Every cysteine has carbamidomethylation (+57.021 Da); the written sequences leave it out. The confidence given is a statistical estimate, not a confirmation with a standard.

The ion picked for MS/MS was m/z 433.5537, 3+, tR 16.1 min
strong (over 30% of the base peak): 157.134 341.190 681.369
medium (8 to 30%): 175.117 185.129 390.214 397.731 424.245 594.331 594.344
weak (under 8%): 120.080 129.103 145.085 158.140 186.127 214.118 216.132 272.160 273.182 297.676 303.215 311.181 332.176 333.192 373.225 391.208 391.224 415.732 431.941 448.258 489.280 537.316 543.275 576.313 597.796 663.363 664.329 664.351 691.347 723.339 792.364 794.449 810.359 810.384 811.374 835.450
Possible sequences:
1. NVIHGSDSVGSAR - good
Calculated mass: 1297.6375 Da
Intensity explained: 13%
Cleavages seen: 7 of 12
Precursor neutral mass: 1297.639 Da
Order not fixed by the main ion series: N1-V2, I3-S6, S11-A12
What each peak is: 175.12: y(1), 186.13: a(2), 214.12: b(2), 333.19: y(3), 390.21: y(4), 391.22: y(4) iso1, 489.28: y(5), 543.28: y(11)++, 576.31: y(6), 691.35: y(7), 723.34: b(7), 792.36: b(8)-H2O, 810.38: b(8), 811.37: b(8) iso1

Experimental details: Biological source: Vitis vinifera. Conditions of this sample: material: leaf apoplastic fluid; extract: apoplastic proteins, methanol/ammonium acetate precipitated, in-gel trypsin digest. Digestion: trypsin. MS instrument: TripleTOF 6600.